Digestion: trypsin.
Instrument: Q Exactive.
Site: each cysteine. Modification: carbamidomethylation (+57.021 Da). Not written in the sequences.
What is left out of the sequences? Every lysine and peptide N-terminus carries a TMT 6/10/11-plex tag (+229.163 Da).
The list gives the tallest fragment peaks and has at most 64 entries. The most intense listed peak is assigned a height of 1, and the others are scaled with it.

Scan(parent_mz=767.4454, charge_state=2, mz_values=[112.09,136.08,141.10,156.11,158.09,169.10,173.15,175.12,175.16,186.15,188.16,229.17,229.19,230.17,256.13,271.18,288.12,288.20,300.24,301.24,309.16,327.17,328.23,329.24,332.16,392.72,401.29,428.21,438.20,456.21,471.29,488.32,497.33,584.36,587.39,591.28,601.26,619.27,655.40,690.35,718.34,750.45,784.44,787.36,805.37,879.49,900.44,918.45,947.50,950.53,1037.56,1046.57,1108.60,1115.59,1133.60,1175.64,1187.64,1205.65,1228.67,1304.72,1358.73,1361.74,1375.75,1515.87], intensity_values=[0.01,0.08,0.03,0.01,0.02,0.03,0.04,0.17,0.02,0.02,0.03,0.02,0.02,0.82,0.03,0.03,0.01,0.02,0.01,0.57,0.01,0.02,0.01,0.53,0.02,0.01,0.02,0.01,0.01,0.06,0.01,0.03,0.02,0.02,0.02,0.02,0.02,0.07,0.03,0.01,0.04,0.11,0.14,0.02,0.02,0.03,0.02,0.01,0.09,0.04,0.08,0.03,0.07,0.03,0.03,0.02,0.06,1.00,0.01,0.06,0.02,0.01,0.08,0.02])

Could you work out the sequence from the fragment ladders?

The precursor appears at m/z 767.4454 with charge 2+; its neutral mass is 1532.876 Da.

y series, reading in from the C-terminus, initial value water plus a proton (19.018):
y1 175.12: +156.10 = R
y2 288.20: +113.08 = L/I
y3 401.29: +113.09 = L/I
y4 488.32: +87.03 = S
y5 587.39: +99.07 = V
y6 750.45: +163.06 = Y
y7 879.49: +129.04 = E
y8 950.53: +71.04 = A
y9 1037.56: +87.03 = S
y10 1108.60: +71.04 = A
y11 1205.65: +97.05 = P
From the final y ion to the full peptide (MH+): 328.23 = V with the terminal +229.16

From the N-terminus, the b series, with one proton (1.007) as its origin:
b1 329.24: +328.23 = V with the terminal +229.16
b3 497.33: +168.09 = tentatively A + P, order unknown
b4 584.36: +87.03 = S
b5 655.40: +71.04 = A
b6 784.44: +129.04 = E
b7 947.50: +163.06 = Y
b8 1046.57: +99.07 = V
b9 1133.60: +87.03 = S
From the last b ion up to MH+ less water: 382.27 = a stretch of undetermined residues

Match: VPASAEYVSLIR, calculated mass 1532.877 Da. These steps cannot tell L from I.

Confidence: near certain, 99%
Ions assigned: 112.09 immonium R-NH3; 136.08 immonium Y; 141.10 int(PA-CO); 158.09 y1-NH3; 169.10 int(PA); 175.12 y1; 230.17 intact tag; 256.13 int(PAS); 271.18 y2-NH3; 288.12 int(SAE); 288.20 y2; 301.24 a1; 327.17 int(PASA); 329.24 b1; 401.29 y3; 456.21 int(PASAE); 471.29 y4-NH3; 488.32 y4; 497.33 b3; 584.36 b4; 587.39 y5; 619.27 int(PASAEY); 655.40 b5; 750.45 y6; 784.44 b6; 879.49 y7; 947.50 b7; 950.53 y8; 1037.56 y9; 1046.57 b8; 1108.60 y10; 1115.59 b9-H2O; 1133.60 b9; 1187.64 y11-H2O; 1205.65 y11; 1228.67 b10-H2O